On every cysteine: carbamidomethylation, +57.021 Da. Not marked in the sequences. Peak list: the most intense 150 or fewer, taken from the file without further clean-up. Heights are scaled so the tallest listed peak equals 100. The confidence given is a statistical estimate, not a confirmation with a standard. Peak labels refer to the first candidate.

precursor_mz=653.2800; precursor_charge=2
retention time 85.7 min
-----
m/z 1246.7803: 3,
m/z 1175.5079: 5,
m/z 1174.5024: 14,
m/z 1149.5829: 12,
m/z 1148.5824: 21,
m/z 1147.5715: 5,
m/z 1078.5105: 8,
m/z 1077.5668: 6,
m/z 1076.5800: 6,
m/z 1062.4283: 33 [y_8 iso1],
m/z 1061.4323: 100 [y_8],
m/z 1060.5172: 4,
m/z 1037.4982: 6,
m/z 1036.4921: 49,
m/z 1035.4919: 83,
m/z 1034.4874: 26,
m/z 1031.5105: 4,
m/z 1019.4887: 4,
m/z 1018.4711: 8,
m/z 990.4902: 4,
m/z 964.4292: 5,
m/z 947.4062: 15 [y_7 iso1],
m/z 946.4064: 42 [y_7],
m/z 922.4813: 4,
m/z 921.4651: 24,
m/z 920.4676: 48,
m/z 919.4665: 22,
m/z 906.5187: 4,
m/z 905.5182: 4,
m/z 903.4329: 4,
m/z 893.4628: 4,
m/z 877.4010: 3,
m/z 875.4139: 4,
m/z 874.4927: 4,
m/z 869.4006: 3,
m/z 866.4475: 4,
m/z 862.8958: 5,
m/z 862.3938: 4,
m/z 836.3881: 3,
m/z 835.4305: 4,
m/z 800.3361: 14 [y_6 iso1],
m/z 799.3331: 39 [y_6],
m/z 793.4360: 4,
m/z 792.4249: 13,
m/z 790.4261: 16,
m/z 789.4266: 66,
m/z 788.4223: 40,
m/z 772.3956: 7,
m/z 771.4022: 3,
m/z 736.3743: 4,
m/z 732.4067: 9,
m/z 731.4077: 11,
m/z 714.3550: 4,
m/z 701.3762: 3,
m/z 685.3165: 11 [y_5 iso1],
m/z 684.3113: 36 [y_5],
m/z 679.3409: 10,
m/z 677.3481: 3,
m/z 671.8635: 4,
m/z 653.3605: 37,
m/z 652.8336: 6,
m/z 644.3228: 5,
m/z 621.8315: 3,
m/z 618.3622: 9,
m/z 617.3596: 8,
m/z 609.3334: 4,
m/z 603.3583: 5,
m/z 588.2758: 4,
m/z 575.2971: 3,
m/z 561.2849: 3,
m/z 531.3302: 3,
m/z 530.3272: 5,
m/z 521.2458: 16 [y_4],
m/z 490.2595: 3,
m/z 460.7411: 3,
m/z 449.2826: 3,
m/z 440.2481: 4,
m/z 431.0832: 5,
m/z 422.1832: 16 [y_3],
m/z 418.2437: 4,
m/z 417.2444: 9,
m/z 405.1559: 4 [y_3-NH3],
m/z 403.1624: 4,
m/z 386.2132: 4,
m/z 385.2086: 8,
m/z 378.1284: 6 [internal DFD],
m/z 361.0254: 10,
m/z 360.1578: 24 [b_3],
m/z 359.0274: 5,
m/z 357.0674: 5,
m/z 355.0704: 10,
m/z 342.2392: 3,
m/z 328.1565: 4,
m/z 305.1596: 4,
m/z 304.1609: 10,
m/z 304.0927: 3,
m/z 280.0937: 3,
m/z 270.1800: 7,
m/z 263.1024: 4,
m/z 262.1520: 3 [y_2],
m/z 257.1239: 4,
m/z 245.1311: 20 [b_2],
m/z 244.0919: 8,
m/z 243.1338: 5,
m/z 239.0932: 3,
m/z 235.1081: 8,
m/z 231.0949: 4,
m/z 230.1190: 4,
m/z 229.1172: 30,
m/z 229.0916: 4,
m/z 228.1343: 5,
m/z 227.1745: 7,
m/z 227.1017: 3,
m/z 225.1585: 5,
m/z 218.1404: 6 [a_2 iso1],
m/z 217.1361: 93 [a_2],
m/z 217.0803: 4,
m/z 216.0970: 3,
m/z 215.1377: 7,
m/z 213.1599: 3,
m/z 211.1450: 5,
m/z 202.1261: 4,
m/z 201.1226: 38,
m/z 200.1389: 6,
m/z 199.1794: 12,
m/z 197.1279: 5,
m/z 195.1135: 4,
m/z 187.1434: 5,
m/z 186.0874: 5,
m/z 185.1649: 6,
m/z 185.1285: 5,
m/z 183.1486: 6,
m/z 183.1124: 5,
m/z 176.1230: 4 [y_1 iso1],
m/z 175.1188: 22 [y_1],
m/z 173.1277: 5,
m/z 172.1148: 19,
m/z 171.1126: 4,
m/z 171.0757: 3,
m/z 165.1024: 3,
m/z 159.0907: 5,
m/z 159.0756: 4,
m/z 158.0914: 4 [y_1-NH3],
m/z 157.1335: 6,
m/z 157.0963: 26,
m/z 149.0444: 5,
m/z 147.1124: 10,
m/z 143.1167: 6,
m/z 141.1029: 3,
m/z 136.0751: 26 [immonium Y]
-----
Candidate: MLDFDYVCSR 99%
PTMs: only the fixed ones | Calculated mass: 1304.5529 Da | Bonds covered: 8 of 9 | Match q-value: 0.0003 | Peptide ends: one end was not made by the enzyme | Stretches of unproven order: M1-L2

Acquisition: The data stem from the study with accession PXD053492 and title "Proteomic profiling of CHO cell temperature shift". Source species: Cricetulus griseus. Conditions of this sample: strain: CHO-K1 (monoclonal antibody producing); material: cells; medium: SFM-II; treatment: temperature shift to 31 °C. The digest was prepared with trypsin. MS instrument: Orbitrap Eclipse | fragmentation: HCD.